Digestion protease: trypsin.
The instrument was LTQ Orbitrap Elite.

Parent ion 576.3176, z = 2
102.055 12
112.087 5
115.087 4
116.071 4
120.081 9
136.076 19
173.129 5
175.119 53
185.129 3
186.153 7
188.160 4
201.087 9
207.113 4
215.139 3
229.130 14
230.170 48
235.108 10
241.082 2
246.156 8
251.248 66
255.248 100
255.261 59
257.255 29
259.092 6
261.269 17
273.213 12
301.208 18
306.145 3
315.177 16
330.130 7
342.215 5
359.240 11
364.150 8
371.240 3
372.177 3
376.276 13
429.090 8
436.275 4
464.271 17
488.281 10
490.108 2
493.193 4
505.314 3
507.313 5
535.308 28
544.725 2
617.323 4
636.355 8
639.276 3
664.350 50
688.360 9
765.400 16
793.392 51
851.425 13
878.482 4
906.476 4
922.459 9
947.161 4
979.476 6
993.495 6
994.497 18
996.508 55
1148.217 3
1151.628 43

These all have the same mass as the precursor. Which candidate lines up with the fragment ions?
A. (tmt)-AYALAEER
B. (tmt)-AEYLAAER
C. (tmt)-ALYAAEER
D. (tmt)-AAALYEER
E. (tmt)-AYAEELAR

The answer is E. Matches (b and y ions) = 7 for A, 3 for B, 3 for C, 3 for D and 13 for E.

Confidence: near certain
Interpreted peaks: 175.119 -> y(1); 246.156 -> y(2); 359.240 -> y(3); 488.281 -> y(4); 617.323 -> y(5); 688.360 -> y(6); 851.425 -> y(7); 301.208 -> b(1); 464.271 -> b(2); 535.308 -> b(3); 664.350 -> b(4); 793.392 -> b(5); 906.476 -> b(6); 229.130 -> y(2)-NH3; 342.215 -> y(3)-NH3; 273.213 -> a(1); 436.275 -> a(2); 507.313 -> a(3); 636.355 -> a(4); 765.400 -> a(5); 878.482 -> a(6); 1151.628 -> p; 330.130 -> internal-AEE; 364.150 -> internal-YAE; 372.177 -> internal-EEL; 493.193 -> internal-YAEE; 102.055 -> Imm-E; 112.087 -> Imm-R-NH3; 136.076 -> Imm-Y; 230.170 -> tag ion